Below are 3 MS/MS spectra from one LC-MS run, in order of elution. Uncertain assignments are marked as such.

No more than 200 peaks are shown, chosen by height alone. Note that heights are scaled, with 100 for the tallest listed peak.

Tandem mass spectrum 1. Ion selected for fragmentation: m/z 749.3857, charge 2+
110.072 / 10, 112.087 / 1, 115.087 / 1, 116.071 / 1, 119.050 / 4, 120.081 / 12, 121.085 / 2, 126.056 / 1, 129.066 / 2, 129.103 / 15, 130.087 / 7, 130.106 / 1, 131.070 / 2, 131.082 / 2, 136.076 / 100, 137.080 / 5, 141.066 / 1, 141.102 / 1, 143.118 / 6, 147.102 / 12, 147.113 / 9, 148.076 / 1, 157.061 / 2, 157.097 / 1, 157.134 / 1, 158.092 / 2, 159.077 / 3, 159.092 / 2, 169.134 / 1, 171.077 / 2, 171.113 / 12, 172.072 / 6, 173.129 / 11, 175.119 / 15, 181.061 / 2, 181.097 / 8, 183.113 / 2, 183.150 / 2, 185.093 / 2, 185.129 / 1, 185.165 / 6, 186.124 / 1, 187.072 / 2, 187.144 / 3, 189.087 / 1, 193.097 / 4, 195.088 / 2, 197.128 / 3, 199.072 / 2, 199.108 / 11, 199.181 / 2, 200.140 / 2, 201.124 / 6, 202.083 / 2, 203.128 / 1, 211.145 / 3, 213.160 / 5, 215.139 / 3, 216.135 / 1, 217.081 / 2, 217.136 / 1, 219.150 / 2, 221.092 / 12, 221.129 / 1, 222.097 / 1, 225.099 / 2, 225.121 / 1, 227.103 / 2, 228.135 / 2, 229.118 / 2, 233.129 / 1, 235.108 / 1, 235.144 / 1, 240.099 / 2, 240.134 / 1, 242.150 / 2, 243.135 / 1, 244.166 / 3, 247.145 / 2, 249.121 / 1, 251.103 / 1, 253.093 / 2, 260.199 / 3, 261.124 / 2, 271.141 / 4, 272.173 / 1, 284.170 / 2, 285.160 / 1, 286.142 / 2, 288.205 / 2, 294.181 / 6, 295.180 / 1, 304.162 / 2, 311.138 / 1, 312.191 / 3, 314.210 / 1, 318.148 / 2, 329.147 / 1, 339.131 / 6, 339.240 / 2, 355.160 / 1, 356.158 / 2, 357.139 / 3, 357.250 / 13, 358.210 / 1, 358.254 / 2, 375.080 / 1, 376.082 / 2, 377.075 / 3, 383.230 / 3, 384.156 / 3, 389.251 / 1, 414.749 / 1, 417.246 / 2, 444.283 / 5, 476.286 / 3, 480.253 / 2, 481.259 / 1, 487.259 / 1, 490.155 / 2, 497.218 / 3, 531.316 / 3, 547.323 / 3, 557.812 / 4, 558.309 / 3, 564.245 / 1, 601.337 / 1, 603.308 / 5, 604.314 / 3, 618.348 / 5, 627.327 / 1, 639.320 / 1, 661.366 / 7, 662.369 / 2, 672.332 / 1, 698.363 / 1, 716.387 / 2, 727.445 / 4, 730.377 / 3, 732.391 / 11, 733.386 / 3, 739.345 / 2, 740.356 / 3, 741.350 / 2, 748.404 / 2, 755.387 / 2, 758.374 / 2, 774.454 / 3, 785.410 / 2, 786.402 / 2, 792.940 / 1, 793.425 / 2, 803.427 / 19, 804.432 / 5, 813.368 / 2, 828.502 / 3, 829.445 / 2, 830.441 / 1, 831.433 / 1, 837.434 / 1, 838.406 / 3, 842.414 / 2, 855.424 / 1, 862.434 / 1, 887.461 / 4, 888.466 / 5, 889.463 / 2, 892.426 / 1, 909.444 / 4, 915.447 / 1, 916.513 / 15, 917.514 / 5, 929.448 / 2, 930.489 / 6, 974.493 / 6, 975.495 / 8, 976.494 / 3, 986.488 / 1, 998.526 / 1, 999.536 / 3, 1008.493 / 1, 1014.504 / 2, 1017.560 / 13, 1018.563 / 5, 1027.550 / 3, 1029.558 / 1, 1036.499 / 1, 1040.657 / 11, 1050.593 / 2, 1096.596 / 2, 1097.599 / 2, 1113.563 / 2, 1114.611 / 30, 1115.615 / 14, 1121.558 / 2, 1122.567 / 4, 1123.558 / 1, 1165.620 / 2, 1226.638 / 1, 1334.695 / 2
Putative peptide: no peptide assigned

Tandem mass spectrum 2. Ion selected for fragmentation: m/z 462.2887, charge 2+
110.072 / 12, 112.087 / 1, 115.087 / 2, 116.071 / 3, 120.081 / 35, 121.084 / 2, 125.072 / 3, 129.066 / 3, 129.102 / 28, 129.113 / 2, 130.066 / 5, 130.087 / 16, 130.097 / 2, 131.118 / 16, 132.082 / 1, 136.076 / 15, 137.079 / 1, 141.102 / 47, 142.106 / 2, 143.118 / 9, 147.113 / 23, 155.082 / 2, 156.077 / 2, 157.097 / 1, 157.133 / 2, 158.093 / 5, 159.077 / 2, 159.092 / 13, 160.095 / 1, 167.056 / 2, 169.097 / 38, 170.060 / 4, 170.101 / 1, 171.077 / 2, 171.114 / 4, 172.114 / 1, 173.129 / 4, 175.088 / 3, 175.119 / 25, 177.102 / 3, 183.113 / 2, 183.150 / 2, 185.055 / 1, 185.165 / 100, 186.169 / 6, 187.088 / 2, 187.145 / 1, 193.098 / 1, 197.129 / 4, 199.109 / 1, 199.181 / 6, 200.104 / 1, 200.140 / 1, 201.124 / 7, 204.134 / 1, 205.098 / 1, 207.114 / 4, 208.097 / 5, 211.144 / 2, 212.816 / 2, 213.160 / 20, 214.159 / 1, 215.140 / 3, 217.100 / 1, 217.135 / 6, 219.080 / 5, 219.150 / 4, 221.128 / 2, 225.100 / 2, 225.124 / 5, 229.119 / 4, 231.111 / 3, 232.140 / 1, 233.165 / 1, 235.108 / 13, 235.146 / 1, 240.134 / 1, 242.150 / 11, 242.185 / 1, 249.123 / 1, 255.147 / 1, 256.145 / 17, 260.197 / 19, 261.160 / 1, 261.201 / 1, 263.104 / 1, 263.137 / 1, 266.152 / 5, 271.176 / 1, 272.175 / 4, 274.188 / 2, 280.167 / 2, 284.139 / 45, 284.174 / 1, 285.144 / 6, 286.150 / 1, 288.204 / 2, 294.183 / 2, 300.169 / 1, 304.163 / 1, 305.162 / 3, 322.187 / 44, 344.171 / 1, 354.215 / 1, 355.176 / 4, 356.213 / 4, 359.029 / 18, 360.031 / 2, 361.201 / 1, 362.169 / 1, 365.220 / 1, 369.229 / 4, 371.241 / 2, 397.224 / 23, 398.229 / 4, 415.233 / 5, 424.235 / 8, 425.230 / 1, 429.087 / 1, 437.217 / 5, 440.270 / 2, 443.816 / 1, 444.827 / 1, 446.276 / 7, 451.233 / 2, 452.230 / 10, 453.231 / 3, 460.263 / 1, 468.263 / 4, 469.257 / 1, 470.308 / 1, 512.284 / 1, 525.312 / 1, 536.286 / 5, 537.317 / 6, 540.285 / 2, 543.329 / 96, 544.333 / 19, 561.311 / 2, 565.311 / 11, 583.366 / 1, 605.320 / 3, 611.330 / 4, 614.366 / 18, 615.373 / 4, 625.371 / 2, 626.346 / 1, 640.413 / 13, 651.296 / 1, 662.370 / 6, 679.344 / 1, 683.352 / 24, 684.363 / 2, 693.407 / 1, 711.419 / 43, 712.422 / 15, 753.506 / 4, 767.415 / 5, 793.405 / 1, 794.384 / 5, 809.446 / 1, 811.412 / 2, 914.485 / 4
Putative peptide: VLPAPWLK
Estimated probability: 95%
Other contenders: nothing close
Labelled peaks: y1-H2O+ = 129.102, y1-NH3+ = 130.087, y1+ = 147.113, Imm-W = 159.092, Imm-W isotope = 160.095, a2+ = 185.165, a2+ isotope = 186.169, b2+ = 213.160, y2-H2O+ = 242.185, y2+ = 260.197, y2+ isotope = 261.201, int. PAP = 266.152, int. APW = 355.176, y6++ = 356.213, int. PWL = 397.224, int. PWL isotope = 398.229, y3+ = 446.276, int. PAPW = 452.230, int. PAPW isotope = 453.231, int. APWL = 468.263, y4+ = 543.329, y4+ isotope = 544.333, int. PAPWL = 565.311, y5+ = 614.366, y5+ isotope = 615.373, y6+ = 711.419, y6+ isotope = 712.422

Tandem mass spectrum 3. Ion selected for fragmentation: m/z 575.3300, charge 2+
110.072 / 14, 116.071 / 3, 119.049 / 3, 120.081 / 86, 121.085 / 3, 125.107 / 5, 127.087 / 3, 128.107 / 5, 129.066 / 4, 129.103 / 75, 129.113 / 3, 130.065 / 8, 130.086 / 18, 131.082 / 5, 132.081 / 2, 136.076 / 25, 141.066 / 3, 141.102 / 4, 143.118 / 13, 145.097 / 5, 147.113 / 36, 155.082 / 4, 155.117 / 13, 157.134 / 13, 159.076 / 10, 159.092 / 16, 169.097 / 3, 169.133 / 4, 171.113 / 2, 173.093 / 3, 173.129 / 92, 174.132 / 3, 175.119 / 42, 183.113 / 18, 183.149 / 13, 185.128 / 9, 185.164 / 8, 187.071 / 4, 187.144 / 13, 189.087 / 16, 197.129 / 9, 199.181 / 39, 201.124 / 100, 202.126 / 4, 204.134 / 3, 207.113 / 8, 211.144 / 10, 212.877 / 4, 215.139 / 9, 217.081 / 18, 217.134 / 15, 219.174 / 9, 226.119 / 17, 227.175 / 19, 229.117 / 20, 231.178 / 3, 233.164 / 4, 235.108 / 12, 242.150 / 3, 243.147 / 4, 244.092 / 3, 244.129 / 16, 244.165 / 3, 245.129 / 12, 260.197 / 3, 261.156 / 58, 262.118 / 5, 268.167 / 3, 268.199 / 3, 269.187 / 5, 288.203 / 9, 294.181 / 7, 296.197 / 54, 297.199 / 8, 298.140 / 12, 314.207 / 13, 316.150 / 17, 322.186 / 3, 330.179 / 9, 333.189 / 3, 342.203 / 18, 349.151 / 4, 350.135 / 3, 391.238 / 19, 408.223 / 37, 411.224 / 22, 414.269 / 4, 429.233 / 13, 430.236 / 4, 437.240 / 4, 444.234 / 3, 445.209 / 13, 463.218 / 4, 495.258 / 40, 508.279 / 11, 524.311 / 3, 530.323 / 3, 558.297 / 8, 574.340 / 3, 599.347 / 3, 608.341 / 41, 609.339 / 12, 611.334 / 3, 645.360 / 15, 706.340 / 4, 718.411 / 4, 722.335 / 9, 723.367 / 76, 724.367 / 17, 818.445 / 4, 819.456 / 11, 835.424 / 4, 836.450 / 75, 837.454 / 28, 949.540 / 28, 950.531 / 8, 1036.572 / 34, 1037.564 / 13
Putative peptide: LTVLDLSFNK
Estimated probability: 99%
Other contenders: nothing close
Labelled peaks: Imm-F = 120.081, Imm-F isotope = 121.085, y1-H2O+ = 129.103, y1-NH3+ = 130.086, y1+ = 147.113, a2+ = 187.144, b2-H2O+ = 197.129, b2+ = 215.139, y2-H2O+ = 243.147, y2-NH3+ = 244.129, y2+ = 261.156, b3-H2O+ = 296.197, b3-H2O+ isotope = 297.199, int. DLS-H2O = 298.140, b3+ = 314.207, int. DLS = 316.150, int. LDL = 342.203, int. SFN = 349.151, y3+ = 408.223, int. TVLD = 429.233, int. TVLD isotope = 430.236, int. DLSF = 463.218, y4+ = 495.258, b5-H2O+ = 524.311, y5+ = 608.341, y5+ isotope = 609.339, y6-NH3+ = 706.340, y6+ = 723.367, y6+ isotope = 724.367, y7-H2O+ = 818.445, y7+ = 836.450, y7+ isotope = 837.454, y9+ = 1036.572

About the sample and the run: The digest was prepared with trypsin. Acquisition instrument: Q Exactive.